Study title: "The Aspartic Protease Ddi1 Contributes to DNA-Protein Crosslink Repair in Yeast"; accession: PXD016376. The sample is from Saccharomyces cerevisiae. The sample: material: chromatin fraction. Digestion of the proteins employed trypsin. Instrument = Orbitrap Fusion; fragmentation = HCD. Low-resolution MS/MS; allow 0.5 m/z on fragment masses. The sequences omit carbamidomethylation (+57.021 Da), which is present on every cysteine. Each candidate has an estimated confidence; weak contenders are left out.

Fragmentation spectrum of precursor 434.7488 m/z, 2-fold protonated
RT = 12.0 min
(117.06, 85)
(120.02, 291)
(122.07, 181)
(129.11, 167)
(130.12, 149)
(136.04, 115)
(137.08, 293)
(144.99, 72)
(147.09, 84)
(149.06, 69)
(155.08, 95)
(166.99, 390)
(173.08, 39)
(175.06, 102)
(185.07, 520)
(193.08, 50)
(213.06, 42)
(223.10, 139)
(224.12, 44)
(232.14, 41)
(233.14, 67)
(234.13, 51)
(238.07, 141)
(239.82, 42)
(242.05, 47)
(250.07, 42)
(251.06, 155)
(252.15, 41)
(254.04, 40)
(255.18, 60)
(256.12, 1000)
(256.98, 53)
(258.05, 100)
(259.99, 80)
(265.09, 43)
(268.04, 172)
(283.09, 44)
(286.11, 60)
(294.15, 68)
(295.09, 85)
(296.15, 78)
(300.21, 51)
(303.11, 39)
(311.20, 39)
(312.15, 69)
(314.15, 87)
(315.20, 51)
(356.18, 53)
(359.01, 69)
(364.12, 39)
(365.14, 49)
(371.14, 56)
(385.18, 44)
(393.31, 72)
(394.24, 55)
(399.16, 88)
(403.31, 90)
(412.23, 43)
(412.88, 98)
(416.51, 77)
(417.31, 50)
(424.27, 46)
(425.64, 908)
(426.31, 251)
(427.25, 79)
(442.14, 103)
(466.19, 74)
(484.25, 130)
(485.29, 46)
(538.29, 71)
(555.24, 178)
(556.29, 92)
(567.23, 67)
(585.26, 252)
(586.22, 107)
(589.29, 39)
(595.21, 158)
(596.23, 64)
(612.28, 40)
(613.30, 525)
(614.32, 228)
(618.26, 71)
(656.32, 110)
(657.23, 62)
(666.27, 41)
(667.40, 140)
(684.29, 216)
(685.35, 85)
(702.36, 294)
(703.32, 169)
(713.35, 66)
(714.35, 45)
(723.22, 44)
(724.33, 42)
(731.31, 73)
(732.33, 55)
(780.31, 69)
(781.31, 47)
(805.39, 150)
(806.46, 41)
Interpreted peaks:
256.12 y2
425.64 prec-H2O(2+)
613.30 b5
185.07 y1
166.99 y1-H2O
702.36 y6
120.02 imm F
585.26 a5
614.32 b5 M+1
684.29 b6
555.24 y5
703.32 y6 M+1
595.21 b5-H2O
238.07 y2-H2O
667.40 b6-NH3
484.25 b4
656.32 a6
442.14 y4
399.16 a3
314.15 b2
427.25 b3
466.19 b4-H2O
538.29 y5-NH3
286.11 a2
424.27 y4-H2O
485.29 b4 M+1
385.18 y3
666.27 b6-H2O
Suggested sequence: R[Label:13C(6)15N(4)]FIGEAR[Label:13C(6)15N(4)] [secure]
Mods: a heavy SILAC label on R1 and a heavy SILAC label on R7
Calculated monoisotopic mass: 867.4830 Da
Mass error: +0.1 ppm
Intensity explained: 54%
Bond coverage: 6 of 6
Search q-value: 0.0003